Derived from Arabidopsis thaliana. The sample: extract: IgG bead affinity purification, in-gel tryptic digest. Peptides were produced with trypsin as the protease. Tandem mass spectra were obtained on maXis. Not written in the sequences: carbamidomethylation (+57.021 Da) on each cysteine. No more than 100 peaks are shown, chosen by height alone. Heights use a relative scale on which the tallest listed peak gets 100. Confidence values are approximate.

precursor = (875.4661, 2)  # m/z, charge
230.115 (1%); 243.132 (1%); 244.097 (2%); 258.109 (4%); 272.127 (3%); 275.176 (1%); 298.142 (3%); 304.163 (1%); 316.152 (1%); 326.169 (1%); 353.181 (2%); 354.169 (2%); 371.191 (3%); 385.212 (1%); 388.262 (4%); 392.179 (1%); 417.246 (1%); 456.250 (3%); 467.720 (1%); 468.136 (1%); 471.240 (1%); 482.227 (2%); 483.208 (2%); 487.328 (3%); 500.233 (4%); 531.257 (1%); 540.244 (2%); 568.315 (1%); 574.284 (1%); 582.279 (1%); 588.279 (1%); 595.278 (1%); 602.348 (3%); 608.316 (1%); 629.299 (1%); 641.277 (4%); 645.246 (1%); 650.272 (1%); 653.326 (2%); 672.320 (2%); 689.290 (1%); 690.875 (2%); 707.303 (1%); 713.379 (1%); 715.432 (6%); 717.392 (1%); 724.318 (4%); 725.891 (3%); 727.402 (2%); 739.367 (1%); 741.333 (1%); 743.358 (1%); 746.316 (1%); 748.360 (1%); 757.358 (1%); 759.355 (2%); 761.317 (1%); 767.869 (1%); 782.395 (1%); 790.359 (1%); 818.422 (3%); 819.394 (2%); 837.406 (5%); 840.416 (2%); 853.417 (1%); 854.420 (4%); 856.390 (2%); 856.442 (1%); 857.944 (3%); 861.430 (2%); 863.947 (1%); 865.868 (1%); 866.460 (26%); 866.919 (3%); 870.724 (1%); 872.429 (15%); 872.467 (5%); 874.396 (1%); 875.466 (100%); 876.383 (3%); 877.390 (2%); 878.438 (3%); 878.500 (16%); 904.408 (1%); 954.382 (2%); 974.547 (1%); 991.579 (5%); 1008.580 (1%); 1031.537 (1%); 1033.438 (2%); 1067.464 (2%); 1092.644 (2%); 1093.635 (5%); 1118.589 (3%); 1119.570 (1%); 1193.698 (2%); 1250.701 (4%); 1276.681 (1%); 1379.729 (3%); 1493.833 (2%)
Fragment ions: p++ 875.47, p-H2O++ 866.46, y7+ 878.50, b8+ 872.43, y6+ 715.43, y8+ 991.58, b2+ 258.11, b4+ 500.23, y3+ 388.26, y11+ 1250.70, b6-NH3+ 641.28, b8-H2O+ 854.42, y12+ 1379.73, y5+ 602.35, b3+ 371.19, y4+ 487.33, b3-NH3+ 354.17, y10+ 1193.70, b7+ 759.36, y9+ 1092.64, b4-NH3+ 483.21, b4-H2O+ 482.23, b3-H2O+ 353.18, y2+ 275.18, b7-H2O+ 741.33, a2+ 230.12, y8-NH3+ 974.55, internal EL 243.13
Candidates:
1. QELEGTTIYLDVLQK	99%
PTMs: none | Intensity explained: 63% | Bonds covered: 12 of 14